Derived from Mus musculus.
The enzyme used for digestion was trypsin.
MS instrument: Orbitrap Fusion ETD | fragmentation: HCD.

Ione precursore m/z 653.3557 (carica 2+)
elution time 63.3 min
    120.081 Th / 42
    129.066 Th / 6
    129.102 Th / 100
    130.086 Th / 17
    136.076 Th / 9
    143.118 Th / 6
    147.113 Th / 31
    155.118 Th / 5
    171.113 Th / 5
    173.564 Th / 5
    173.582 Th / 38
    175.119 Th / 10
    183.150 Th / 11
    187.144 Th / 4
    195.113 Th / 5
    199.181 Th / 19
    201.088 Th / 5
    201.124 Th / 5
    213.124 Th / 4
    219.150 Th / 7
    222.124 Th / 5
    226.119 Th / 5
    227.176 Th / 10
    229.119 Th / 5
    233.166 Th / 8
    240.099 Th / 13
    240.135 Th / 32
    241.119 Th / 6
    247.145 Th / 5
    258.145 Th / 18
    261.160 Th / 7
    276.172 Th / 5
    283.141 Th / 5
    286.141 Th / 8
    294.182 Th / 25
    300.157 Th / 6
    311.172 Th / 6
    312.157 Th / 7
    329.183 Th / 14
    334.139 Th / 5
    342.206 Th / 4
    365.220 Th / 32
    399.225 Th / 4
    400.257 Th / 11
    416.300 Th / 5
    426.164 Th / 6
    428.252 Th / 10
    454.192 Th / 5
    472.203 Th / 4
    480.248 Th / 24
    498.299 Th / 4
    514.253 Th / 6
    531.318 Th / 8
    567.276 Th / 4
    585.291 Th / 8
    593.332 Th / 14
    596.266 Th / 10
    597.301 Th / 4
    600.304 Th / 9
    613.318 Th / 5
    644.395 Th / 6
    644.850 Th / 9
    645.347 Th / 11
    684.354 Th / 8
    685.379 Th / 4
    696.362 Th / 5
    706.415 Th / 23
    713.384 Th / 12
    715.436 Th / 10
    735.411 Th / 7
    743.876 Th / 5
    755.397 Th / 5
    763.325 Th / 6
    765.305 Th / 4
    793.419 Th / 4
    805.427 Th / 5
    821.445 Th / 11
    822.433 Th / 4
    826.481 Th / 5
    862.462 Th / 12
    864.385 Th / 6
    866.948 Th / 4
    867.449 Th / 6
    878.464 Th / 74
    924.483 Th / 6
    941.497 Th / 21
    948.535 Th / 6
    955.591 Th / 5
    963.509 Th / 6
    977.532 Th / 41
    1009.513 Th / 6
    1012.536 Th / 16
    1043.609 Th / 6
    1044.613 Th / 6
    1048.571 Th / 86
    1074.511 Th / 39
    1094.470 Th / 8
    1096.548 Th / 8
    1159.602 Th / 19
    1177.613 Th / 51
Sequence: KEAVGDLLDAFK
Match probability: 99%
Next best: none
Modifications: none; Chemical formula: C59H96N14O19; Calculated mass: 1304.6976 Da; Precursor mass error: -0.6 ppm; Organism: Mus musculus; Observed mass: 1304.697 Da; Order taken from the database: none
Ion assignments: 147.113: y1, 294.182: y2, 365.220: y3, 480.248: y4, 593.332: y5, 706.415: y6, 821.445: y7, 878.464: y8, 977.532: y9, 1048.571: y10, 1177.613: y11, 258.145: b2, 329.183: b3, 428.252: b4, 600.304: b6, 713.384: b7, 941.497: b9, 1012.536: b10, 1159.602: b11, 129.102: y1-H2O, 130.086: y1-NH3, 276.172: y2-H2O, 240.135: b2-H2O, 241.119: b2-NH3, 311.172: b3-H2O, 312.157: b3-NH3, 696.362: b7-NH3, 400.257: a4, 644.850: precursor-NH3²⁺, 143.118: internal AV-CO, 171.113: internal AV, 199.181: internal LL-CO, 201.088: internal EA, 201.124: internal DL-CO, 227.176: internal LL, 229.119: internal DL, 286.141: internal GDL, 300.157: internal EAV, 334.139: internal DAF, 342.206: internal DLL, 399.225: internal GDLL, 120.081: Imm-F, 645.347: precursor-NH3²⁺ iso1